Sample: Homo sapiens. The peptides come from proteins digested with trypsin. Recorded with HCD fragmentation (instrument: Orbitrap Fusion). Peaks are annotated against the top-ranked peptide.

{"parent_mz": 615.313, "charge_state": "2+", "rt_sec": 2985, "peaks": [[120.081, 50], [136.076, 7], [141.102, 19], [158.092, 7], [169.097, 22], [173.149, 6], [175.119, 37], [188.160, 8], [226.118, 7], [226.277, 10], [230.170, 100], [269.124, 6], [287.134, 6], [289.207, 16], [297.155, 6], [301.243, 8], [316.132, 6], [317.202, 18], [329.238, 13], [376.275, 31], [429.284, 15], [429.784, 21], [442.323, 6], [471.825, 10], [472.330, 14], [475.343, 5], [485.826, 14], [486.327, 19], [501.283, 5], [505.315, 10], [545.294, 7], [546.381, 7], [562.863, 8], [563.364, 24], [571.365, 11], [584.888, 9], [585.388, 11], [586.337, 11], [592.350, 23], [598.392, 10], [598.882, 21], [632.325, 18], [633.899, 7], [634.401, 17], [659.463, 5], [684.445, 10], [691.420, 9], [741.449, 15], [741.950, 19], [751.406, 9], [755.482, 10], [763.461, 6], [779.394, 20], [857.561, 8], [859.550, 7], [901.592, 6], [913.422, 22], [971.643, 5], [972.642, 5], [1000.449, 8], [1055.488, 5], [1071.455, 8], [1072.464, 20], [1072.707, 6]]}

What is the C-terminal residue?
R = arginine.

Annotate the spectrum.
230.170 → tag ion
120.081 → Imm-F
175.119 → y1
913.422 → y7
779.394 → b5
317.202 → b1
632.325 → b4
289.207 → a1
545.294 → b3
158.092 → y1-NH3
316.132 → int PMS
287.134 → y2-NH3

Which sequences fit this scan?
(+229.16)-SPMSFFER (0.99)

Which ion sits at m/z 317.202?
The identity of the m/z 317.202 peak is b1: the first residue (S), charge 1+.

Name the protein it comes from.
Multidrug resistance-associated protein 1 (ABCC1, P33527), residues 1059 to 1066.